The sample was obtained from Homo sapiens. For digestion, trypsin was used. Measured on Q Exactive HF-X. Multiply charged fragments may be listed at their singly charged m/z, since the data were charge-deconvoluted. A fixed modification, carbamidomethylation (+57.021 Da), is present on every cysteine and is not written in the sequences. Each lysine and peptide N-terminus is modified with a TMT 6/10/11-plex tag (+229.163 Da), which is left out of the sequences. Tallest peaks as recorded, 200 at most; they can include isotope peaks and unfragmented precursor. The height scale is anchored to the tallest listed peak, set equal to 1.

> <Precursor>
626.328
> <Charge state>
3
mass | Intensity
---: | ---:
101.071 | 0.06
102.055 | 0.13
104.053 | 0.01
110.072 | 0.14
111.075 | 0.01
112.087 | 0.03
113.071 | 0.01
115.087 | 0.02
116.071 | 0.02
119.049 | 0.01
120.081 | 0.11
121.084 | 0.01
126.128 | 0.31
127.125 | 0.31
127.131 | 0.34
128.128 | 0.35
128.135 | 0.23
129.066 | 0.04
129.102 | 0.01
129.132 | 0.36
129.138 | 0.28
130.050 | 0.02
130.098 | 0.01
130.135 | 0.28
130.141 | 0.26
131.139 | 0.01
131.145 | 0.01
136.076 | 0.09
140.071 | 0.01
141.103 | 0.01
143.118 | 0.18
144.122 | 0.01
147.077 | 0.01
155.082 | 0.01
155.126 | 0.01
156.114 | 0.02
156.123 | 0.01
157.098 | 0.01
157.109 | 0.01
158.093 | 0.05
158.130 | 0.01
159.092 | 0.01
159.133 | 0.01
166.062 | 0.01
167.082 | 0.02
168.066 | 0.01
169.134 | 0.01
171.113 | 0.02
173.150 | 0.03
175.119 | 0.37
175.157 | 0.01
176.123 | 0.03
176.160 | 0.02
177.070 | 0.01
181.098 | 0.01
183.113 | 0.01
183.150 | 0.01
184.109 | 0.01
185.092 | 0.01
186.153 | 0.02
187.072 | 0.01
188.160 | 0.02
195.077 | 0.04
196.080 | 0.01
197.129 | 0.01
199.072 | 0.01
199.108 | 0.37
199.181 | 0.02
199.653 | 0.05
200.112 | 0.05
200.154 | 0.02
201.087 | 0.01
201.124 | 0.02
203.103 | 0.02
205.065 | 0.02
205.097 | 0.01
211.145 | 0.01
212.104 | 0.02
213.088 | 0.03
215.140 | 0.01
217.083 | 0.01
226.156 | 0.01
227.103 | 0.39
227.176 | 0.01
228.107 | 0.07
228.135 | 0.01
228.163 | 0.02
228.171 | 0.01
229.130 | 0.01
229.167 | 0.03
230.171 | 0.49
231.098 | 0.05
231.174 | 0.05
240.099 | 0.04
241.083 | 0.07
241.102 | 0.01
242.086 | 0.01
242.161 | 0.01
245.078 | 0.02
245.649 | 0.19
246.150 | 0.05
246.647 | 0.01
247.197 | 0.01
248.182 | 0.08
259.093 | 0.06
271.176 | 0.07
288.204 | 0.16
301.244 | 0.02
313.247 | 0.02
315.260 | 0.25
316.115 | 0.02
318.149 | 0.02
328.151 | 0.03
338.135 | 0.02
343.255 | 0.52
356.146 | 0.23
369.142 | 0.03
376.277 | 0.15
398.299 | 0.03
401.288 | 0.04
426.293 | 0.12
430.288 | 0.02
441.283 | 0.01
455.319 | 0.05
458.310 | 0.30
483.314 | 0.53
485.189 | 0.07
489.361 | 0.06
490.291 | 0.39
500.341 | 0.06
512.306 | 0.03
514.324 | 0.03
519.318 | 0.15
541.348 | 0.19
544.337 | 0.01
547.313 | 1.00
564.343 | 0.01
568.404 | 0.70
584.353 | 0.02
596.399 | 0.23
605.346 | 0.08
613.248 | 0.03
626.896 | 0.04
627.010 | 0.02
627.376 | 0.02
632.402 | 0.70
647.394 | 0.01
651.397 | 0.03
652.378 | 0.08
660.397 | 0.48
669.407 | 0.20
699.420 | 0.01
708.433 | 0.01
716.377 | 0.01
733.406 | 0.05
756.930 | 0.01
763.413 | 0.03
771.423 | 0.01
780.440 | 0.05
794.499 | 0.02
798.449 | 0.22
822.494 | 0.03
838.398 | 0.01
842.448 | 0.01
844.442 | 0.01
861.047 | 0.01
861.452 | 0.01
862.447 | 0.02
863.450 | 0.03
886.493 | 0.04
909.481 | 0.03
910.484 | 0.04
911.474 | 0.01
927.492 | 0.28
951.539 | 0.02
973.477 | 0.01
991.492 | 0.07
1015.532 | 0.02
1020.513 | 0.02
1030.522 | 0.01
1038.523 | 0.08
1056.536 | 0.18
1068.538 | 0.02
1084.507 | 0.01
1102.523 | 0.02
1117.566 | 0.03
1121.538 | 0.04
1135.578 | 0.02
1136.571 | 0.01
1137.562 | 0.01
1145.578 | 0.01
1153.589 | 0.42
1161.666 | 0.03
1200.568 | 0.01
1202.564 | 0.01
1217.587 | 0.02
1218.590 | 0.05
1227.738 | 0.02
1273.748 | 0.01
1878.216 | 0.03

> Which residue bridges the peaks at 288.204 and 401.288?
Gap of 113.084 observed, consistent with residue mass 113.084 for leucine or isoleucine (L/I).

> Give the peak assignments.
175.12	y1
288.20	y2
401.29	y3
458.31	y4
605.35	y5
733.41	y6
862.45	y7
991.49	y8
1217.59	y10
343.26	b1
490.29	b2
547.31	b3
660.40	b4
886.49	b6
1015.53	b7
157.11	y1-H2O
158.09	y1-NH3
271.18	y2-NH3
441.28	y4-NH3
541.35	y5-CH4SO
669.41	y6-CH4SO
716.38	y6-NH3
798.45	y7-CH4SO
844.44	y7-H2O
927.49	y8-CH4SO
973.48	y8-H2O
1056.54	y9-CH4SO
1102.52	y9-H2O
1153.59	y10-CH4SO
1200.57	y10-NH3
426.29	b2-CH4SO
483.31	b3-CH4SO
596.40	b4-CH4SO
822.49	b6-CH4SO
951.54	b7-CH4SO
315.26	a1
519.32	a3
632.40	a4
318.15	internal M(ox)GI
338.14	internal PEE-H2O
356.15	internal PEE
485.19	internal PEEE
613.25	internal PEEEQ
101.07	immonium Q
102.06	immonium E
104.05	immonium M
112.09	immonium R-NH3
230.17	cleaved tag
126.13	reporter
127.13	reporter
127.13	reporter
128.13	reporter
128.14	reporter
129.13	reporter
129.14	reporter
130.14	reporter
130.14	reporter
131.14	reporter
131.15	reporter
176.12	y1 M+1
231.17	cleaved tag M+1

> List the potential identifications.
IM(ox)GIPEEEQM(ox)GLLR [high, 99%]

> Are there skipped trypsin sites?
No missed sites.

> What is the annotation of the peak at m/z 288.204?
The signal at m/z 288.204 is annotated y2: the last 2 residues (LR), charge 1+.